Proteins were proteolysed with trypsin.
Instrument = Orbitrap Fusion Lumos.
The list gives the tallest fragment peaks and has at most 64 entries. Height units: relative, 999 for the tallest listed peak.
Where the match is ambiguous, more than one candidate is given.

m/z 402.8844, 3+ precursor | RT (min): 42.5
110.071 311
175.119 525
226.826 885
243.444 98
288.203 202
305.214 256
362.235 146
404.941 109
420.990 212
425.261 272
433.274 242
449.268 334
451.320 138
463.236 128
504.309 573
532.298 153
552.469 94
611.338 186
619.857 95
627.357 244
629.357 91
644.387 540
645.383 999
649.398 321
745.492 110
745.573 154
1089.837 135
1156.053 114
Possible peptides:
- (tmtpro)-GSM(ox)WHIR [confident]
Mods: a TMTpro tag on the N-terminus and oxidation on M3 | Chemical formula: C47[13C]7H84N14[15N]2O13S | Monoisotopic mass: 1205.6300 Da | Share of listed intensity explained: 29% | Cleavages seen: 6 of 6 | Measured neutral mass: 1205.631 Da | Stretches of unproven order: none
Peaks accounted for:
110.071	H immonium
175.119	y1
288.203	y2
305.214	whole tag
362.235	b1
425.261	y3
449.268	b2
611.338	y4